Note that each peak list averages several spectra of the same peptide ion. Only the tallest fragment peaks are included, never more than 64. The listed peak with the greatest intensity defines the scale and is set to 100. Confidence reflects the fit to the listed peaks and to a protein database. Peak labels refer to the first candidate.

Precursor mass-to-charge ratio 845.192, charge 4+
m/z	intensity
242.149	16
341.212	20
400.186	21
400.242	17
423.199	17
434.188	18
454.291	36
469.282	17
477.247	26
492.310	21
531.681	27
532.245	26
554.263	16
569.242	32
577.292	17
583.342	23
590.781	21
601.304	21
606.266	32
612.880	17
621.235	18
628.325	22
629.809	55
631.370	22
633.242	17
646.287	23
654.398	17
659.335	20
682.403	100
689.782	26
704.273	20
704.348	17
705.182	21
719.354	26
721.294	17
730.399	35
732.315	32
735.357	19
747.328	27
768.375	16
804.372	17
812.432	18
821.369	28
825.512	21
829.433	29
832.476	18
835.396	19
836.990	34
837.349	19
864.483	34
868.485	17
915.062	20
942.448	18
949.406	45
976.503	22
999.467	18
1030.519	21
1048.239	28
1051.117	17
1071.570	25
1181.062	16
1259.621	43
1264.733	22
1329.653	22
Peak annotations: 242.149 b2, 341.212 b3, 454.291 b4, 477.247 y5, 583.342 b5, 606.266 y6, 629.809 y12++, 654.398 a6, 682.403 b6, 719.354 y7, 812.432 b7-NH3, 949.406 y9, 1030.519 y20-H2O++, 1071.570 b10-NH3, 1329.653 y13
Candidate peptides:
1. LQVLEVFTASIVSVADNYVAPVIDDLESSGAR (90%)
Formula: C150H241N37O51; Calculated mass: 3376.7402 Da; Explained intensity: 31%; Bonds covered: 11 of 31; Residues whose order the peaks leave open: L1-Q2, F7-V19, P21-I23, S28-R32

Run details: The specimen is from Zea mays. The method of fragmentation was CID.